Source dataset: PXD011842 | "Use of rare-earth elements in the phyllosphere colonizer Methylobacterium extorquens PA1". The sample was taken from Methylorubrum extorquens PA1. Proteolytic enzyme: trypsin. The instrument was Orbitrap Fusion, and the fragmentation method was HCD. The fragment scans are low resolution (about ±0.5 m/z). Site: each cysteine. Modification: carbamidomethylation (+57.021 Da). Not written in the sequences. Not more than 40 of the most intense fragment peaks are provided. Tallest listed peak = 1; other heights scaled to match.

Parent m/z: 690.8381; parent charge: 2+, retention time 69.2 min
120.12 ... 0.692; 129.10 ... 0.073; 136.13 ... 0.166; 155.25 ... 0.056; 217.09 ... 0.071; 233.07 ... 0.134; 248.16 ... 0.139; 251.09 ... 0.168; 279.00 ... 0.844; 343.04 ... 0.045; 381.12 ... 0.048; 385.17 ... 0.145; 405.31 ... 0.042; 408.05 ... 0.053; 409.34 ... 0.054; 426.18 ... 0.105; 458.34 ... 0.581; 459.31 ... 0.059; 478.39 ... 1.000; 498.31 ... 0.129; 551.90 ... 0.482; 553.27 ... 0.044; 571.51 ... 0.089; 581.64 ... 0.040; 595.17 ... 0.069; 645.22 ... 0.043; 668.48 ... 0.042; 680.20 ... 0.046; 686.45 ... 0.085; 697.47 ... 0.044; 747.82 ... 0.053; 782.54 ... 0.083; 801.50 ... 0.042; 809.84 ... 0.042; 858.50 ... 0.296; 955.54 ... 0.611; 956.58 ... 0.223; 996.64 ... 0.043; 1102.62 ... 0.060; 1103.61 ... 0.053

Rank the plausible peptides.
YDFPGDDIPITK
ID confidence: secure

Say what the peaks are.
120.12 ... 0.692 [imm F]; 129.10 ... 0.073 [y1-H2O]; 136.13 ... 0.166 [?]; 155.25 ... 0.056 [?]; 217.09 ... 0.071 [?]; 233.07 ... 0.134 [?]; 248.16 ... 0.139 [y2]; 251.09 ... 0.168 [a2]; 279.00 ... 0.844 [b2]; 343.04 ... 0.045 [?]; 381.12 ... 0.048 [?]; 385.17 ... 0.145 [?]; 405.31 ... 0.042 [?]; 408.05 ... 0.053 [b3-H2O]; 409.34 ... 0.054 [?]; 426.18 ... 0.105 [b3]; 458.34 ... 0.581 [y4]; 459.31 ... 0.059 [y4 iso1]; 478.39 ... 1.000 [y9^2]; 498.31 ... 0.129 [?]; 551.90 ... 0.482 [y10^2]; 553.27 ... 0.044 [?]; 571.51 ... 0.089 [y5]; 581.64 ... 0.040 [?]; 595.17 ... 0.069 [?]; 645.22 ... 0.043 [?]; 668.48 ... 0.042 [y6-H2O]; 680.20 ... 0.046 [?]; 686.45 ... 0.085 [y6]; 697.47 ... 0.044 [?]; 747.82 ... 0.053 [?]; 782.54 ... 0.083 [?]; 801.50 ... 0.042 [y7]; 809.84 ... 0.042 [?]; 858.50 ... 0.296 [y8]; 955.54 ... 0.611 [y9]; 956.58 ... 0.223 [y9 iso1]; 996.64 ... 0.043 [?]; 1102.62 ... 0.060 [y10]; 1103.61 ... 0.053 [?]

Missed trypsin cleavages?
No missed sites.